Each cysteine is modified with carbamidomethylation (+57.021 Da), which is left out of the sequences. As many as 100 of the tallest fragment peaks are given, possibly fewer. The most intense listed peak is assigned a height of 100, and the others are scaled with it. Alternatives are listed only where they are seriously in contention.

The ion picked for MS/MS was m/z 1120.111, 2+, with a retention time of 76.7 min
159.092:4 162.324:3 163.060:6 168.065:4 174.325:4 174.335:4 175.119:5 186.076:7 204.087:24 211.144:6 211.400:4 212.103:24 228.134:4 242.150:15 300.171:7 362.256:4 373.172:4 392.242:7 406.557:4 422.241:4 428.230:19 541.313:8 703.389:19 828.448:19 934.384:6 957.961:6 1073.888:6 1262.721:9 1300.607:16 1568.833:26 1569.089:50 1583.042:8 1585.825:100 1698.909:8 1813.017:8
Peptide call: IQWLLPSGQLITADQPGVFR, 90%
Modified residues: none
Chemical formula: C104H163N27O28
Calculated mass: 2238.2161 Da
Explained intensity: 42%
Species: Schistosoma mansoni
Order not fixed by the main ion series: I1-Q2, P6-D14, Q15-F19
Explained peaks: 159.092: Imm-W, 175.119: y1, 211.144: internal LP, 242.150: b2, 300.171: internal WL, 428.230: b3, 541.313: b4, 703.389: y6, 1585.825: y15, 1698.909: y16

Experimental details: The sample analysed here came from Schistosoma mansoni. Recorded for this sample: material: esophageal fragment; time: adult, 45 days after mouse infection. The peptides result from digestion with trypsin.